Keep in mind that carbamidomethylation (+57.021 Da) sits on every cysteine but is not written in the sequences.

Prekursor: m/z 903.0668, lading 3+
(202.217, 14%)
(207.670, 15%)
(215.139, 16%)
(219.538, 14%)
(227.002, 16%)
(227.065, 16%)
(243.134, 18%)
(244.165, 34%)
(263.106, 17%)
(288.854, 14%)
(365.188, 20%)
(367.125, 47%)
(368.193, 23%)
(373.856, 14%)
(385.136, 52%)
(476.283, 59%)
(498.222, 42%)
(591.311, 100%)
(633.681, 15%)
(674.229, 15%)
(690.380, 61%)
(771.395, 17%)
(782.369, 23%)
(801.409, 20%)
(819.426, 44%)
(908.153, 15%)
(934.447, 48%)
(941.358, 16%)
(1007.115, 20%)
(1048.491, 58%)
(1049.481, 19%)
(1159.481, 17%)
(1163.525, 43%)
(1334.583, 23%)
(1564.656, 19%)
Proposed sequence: EDGTIINGTIEDDGNDNDEVDTTVR
Estimated probability: 0.90
Alternatives: n/a
Mods: none
Formula: C107H171N31O51
Protein match: Nucleolar protein NET1 (NET1, P47035)
Location: 581-605
Measured neutral mass: 2706.179 Da
Residues the ladder does not order: E1-D13, G14-N15, T22-R25
Peak labels: 215.139 [TI internal]; 227.065 [b2-H2O]; 243.134 [IE internal]; 385.136 [b4-H2O]; 476.283 [y4]; 498.222 [b5-H2O]; 591.311 [y5]; 690.380 [y6]; 782.369 [b8-H2O]; 801.409 [y7-H2O]; 819.426 [y7]; 934.447 [y8]; 1048.491 [y9]; 1163.525 [y10]; 1334.583 [y12]

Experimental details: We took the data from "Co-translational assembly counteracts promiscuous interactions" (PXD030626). The biological source of the sample is Saccharomyces cerevisiae. The proteins were cleaved with trypsin. Analysis was carried out on Orbitrap Fusion Lumos. Processing: isotope clusters collapsed and converted to charge 1; other peaks left as measured.